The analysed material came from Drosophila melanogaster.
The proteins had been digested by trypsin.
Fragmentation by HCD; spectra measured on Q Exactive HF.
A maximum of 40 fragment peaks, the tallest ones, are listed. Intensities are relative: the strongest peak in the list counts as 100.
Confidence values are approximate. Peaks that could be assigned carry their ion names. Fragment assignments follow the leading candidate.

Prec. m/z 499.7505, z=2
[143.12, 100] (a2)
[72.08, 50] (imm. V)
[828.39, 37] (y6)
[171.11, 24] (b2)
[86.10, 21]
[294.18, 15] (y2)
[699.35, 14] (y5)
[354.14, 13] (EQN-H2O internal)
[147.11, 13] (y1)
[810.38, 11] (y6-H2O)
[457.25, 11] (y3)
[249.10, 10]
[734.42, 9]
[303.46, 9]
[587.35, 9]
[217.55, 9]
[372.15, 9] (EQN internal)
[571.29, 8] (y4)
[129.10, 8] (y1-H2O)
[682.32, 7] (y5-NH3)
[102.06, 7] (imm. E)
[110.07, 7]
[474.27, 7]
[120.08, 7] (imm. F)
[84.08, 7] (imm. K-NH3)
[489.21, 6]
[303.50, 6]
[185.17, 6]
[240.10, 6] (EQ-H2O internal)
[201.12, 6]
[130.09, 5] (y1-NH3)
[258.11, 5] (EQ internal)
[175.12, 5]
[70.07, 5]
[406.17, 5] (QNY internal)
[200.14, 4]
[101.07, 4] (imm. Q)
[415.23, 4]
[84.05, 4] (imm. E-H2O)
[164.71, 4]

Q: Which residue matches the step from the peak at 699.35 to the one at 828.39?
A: The two peaks differ by 129.04; this matches glutamate (E), residue mass 129.04.

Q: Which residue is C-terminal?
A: K (lysine).

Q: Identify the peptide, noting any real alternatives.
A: AVEQNYFK - 99%

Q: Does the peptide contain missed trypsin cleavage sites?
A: It has none.

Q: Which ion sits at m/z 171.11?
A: Ion b2 is the peak at m/z 171.11: the first 2 residues (AV), charge 1+.